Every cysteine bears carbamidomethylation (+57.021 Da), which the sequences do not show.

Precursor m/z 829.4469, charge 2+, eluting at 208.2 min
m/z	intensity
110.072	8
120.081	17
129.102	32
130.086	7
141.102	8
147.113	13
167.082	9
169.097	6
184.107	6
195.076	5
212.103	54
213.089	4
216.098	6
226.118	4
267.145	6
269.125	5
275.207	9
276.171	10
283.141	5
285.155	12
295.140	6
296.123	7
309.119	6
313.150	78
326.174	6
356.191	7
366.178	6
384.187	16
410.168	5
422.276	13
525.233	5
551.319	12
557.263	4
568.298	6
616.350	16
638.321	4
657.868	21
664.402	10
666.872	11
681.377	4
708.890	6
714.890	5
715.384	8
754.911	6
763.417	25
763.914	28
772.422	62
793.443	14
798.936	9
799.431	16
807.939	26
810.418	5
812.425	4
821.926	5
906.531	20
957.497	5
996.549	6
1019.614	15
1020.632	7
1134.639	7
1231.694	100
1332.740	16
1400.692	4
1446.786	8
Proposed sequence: [+43.0058]-APNTPDILEIEFKK
Confidence: confident, 99%
Elemental formula: C75H120N18O24; Matched intensity: 75%; Cleavages seen: 13 of 13; Organism: Homo sapiens; Measured neutral mass: 1656.879 Da; Order not shown by the fragments: none
Identified fragments:
120.081  immonium F
129.102  y1-H2O
130.086  y1-NH3
147.113  y1
184.107  a2
212.103  b2
213.089  int PD
216.098  int NT
275.207  y2
276.171  int FK
295.140  int PNT-H2O
309.119  b3-NH3
313.150  int PNT
410.168  b4-NH3
422.276  y3
525.233  int PNTPD
551.319  y4
568.298  int PDILE
616.350  y10^2
657.868  y11-H2O^2
664.402  y5
666.872  y11^2
681.377  int PDILEI
714.890  y12-H2O^2
715.384  y12-NH3^2
763.417  y13-H2O^2
763.914  y13-NH3^2
772.422  y13^2
793.443  y6
906.531  y7
1019.614  y8
1134.639  y9
1231.694  y10
1332.740  y11
1446.786  y12

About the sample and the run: Organism of origin: Homo sapiens. Sample details: material: cell line; strain: KURAMOCHI. The digestion used trypsin. How were the ions fragmented? By HCD.